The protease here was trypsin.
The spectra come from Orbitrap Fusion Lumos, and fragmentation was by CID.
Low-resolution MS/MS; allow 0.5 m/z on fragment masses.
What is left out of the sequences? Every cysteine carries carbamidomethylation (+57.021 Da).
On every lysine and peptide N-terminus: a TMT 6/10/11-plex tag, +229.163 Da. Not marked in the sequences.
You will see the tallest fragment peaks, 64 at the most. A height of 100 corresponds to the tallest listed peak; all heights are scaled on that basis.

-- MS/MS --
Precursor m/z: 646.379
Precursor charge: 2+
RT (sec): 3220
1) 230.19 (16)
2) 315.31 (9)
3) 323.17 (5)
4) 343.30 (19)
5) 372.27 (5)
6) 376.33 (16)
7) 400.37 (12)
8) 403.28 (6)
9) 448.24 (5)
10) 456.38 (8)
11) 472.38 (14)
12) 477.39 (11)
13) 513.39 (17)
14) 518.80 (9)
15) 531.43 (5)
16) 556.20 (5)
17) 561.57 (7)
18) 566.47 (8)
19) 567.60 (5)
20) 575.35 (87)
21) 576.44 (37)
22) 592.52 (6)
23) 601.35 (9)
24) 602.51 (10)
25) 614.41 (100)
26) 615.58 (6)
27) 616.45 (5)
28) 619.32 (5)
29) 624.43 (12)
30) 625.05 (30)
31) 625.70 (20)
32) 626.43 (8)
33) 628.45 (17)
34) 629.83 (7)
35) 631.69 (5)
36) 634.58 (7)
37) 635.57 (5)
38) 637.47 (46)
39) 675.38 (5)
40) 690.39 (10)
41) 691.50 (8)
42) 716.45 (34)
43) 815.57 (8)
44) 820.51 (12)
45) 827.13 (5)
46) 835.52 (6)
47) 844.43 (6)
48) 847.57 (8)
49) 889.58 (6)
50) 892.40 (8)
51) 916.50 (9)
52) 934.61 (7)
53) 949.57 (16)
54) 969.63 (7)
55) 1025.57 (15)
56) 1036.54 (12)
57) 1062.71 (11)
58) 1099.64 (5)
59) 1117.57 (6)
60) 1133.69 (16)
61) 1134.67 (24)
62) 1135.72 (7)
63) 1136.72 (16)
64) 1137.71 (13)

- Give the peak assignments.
  376.33  y1 +K
477.39  y2 +T
691.50  y4 +DV
820.51  y5 +E
949.57  y6 +E
343.30  b1 +L
472.38  b2 +E
601.35  b3 +E
716.45  b4 +D
815.57  b5 +V
916.50  b6 +T
315.31  a1
637.47  precursor-H2O²⁺

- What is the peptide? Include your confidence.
  LEEDVTK
How sure: confident, 99%

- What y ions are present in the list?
  y1, y2, y4, y5 and y6.

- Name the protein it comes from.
  N-acyl-phosphatidylethanolamine-hydrolyzing phospholipase D (NAPEPLD, Q6IQ20), residues 50 to 56.

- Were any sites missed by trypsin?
  Zero missed sites.